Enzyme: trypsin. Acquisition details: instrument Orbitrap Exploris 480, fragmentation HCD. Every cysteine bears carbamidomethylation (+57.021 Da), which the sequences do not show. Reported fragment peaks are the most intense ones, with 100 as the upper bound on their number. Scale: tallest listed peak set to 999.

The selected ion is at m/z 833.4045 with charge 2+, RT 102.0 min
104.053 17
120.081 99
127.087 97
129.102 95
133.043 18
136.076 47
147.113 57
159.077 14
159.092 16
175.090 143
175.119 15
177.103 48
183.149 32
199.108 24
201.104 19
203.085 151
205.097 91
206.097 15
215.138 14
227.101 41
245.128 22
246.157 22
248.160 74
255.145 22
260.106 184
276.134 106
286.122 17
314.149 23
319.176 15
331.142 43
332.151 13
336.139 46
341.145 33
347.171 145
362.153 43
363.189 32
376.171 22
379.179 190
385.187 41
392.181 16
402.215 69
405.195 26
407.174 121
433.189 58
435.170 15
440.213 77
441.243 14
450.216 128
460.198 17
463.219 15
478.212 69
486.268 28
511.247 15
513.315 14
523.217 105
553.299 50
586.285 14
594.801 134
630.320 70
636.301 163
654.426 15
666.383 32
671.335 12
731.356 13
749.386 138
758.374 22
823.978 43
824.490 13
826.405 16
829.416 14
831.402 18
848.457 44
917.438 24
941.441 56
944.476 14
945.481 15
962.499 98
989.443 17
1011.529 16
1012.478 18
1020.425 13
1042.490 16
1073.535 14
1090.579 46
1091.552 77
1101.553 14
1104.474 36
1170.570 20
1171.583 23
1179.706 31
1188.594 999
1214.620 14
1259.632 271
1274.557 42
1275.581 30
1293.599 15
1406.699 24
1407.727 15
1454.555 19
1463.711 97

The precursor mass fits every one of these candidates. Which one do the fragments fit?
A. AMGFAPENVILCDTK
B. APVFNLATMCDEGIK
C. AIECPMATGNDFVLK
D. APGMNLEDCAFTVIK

Best fit: A
Looking at matched b and y ions, we get 18 for A, 2 for B, 1 for C and 1 for D.

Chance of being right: 99%
Fragment assignments: 104.053 is immonium M, 120.081 is immonium F, 129.102 is y1-H2O+, 133.043 is immonium C(cam), 147.113 is y1+, 175.090 is a2+, 177.103 is internal GF-CO, 199.108 is internal PE-CO, 203.085 is b2+, 205.097 is internal GF, 227.101 is internal PE, 248.160 is y2+, 260.106 is b3+, 276.134 is internal GFA, 336.139 is internal MGF, 341.145 is internal PEN, 363.189 is y3+, 379.179 is a4+, 407.174 is b4+, 440.213 is internal PENV, 450.216 is a5+, 460.198 is b5-H2O+, 478.212 is b5+, 523.217 is y4+, 553.299 is internal PENVI, 586.285 is y10-NH3++, 594.801 is y10++, 630.320 is y11++, 636.301 is y5+, 666.383 is internal PENVIL, 749.386 is y6+, 848.457 is y7+, 962.499 is y8+, 1073.535 is y9-H2O+, 1188.594 is y10+, 1259.632 is y11+, 1406.699 is y12+, 1463.711 is y13+